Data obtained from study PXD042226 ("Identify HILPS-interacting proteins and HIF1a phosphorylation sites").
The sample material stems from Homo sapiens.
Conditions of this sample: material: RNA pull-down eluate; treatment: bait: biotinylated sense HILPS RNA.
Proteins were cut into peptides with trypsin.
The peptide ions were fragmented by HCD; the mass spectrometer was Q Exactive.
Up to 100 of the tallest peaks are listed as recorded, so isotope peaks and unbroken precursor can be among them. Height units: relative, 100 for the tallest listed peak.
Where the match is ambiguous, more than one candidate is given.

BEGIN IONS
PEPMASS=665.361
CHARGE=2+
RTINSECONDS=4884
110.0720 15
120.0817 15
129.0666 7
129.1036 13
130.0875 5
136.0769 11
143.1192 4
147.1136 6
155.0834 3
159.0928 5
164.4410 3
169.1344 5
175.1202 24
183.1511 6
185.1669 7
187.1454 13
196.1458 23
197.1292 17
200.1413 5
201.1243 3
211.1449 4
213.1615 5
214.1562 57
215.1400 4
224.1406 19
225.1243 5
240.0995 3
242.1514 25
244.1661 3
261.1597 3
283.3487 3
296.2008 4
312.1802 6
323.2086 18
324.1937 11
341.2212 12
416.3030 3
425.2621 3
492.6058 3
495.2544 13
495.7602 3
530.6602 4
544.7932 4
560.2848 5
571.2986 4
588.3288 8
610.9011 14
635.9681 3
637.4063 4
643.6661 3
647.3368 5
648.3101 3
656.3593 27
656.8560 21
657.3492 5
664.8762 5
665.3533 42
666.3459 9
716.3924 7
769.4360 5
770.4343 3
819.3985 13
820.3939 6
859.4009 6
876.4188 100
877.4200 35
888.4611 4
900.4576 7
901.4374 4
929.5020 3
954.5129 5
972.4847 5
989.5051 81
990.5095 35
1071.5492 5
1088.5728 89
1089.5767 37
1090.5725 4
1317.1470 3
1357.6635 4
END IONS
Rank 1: QIVLGCQYLHR, confident, 99%
PTMs: none
Elemental formula: C59H96N18O15S
Monoisotopic mass: 1328.7023 Da
Protein: Serine/threonine-protein kinase PLK1 (PLK1, P53350)
Measured neutral mass: 1328.707 Da
Residues whose order the peaks leave open: Q1-I2
Assigned peaks: y1 at 175.1202 | y2 at 312.1802 | y3 at 425.2621 | y4 at 588.3288 | y5 at 716.3924 | y6 at 819.3985 | y7 at 876.4188 | y8 at 989.5051 | y8^2 at 495.2544 | y9 at 1088.5728 | y9^2 at 544.7932 | b2 at 242.1514 | b3 at 341.2212 | y4-NH3 at 571.2986 | y7-NH3 at 859.4009 | y8-NH3 at 972.4847 | y9-NH3 at 1071.5492 | b2-H2O at 224.1406 | b2-NH3 at 225.1243 | b3-H2O at 323.2086 | b3-NH3 at 324.1937 | a2 at 214.1562 | precursor-H2O^2 at 656.3593 | int(IV-CO) at 185.1669 | int(IV) at 213.1615 | Imm-H at 110.0720 | Imm-Y at 136.0769 | y8^2 isotope at 495.7602 | precursor-H2O^2 isotope at 656.8560 | y7 isotope at 877.4200 | y8 isotope at 990.5095 | y9 isotope at 1089.5767 | y9 2nd isotope at 1090.5725